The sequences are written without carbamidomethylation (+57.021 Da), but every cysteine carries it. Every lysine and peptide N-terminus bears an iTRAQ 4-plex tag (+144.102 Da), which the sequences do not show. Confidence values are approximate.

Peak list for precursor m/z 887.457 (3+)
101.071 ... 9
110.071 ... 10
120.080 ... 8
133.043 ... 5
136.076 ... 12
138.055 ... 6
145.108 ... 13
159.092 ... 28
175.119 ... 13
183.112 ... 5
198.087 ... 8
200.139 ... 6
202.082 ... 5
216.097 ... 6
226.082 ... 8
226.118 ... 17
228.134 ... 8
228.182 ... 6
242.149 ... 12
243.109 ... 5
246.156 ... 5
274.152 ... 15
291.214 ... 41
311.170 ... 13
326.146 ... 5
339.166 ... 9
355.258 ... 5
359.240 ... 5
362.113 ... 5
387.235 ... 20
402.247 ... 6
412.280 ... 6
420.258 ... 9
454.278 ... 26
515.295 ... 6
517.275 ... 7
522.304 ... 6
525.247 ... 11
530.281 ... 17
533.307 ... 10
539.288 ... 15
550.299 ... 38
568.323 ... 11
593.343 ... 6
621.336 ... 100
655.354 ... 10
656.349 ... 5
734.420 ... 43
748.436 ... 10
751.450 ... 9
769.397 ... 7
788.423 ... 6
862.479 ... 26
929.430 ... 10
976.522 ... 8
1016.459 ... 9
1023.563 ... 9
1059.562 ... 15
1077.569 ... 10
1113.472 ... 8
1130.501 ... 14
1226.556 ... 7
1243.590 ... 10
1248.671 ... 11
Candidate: EIYALQNTLQVLNSCNSNYK
ID confidence: very strong
Elemental formula: C110[13C]6H186N30[15N]2O37S; Calculated monoisotopic mass: 2659.3519 Da; Bond coverage: 17 of 19; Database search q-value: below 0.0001; Protein: Coiled-coil domain-containing protein 39 (Ccdc39, Q9D5Y1); Protein's organism: Mus musculus
Assignments: 291.21 (y1); 454.28 (y2); 568.32 (y3); 655.35 (y4); 769.40 (y5); 929.43 (y6); 1016.46 (y7); 1130.50 (y8); 1243.59 (y9); 274.15 (b1); 387.24 (b2); 550.30 (b3); 621.34 (b4); 734.42 (b5); 862.48 (b6); 976.52 (b7); 1077.57 (b8); 1113.47 (y8-NH3); 1226.56 (y9-NH3); 1059.56 (b8-H2O); 246.16 (a1); 359.24 (a2); 522.30 (a3); 593.34 (a4); 198.09 (internal NT-H2O); 200.14 (internal QV-CO); 202.08 (internal NS); 216.10 (internal NT); 228.13 (internal QV); 242.15 (internal LQ); 243.11 (internal QN); 362.11 (internal NSC); 101.07 (imm(Q)); 133.04 (imm(C(cam))); 136.08 (imm(Y)); 145.11 (whole tag)

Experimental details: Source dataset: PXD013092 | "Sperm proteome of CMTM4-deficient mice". The sample was obtained from Mus musculus. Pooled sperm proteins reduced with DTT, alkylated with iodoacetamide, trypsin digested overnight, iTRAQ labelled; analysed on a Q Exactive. Sample details: material: sperm; itraq mix: Cmtm4 knockout and wild type. Digestion enzyme: trypsin. Instrument = Q Exactive.